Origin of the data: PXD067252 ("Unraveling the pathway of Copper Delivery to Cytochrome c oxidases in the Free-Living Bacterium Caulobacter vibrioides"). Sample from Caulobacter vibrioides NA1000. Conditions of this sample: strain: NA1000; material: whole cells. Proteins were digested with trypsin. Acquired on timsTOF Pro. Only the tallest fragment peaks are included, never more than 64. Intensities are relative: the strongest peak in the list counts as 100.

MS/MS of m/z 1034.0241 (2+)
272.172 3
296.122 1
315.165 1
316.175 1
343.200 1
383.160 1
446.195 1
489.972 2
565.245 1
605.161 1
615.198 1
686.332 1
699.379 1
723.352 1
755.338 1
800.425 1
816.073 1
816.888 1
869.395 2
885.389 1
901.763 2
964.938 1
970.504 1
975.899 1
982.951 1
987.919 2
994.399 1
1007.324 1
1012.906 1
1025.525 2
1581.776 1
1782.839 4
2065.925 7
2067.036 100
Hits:
1. VKDEGPNEVEGLTIQADPR, good, 90%
PTMs: none | Elemental formula: C87H143N25O33 | Calculated mass: 2066.0280 Da | Backbone bonds with an ion: 5 of 18 | Protein match: TonB-dependent outer membrane receptor (CCNA_02106, A0A0H3C874) | Precursor neutral mass: 2066.034 Da | Order not fixed by the main ion series: V1-D3, E4-E8, V9-L12, I14-D17, P18-R19
Assignments: [(272.172, "y2"), (699.379, "y6"), (800.425, "y7"), (343.200, "b3"), (869.395, "b8"), (2067.036, "precursor")]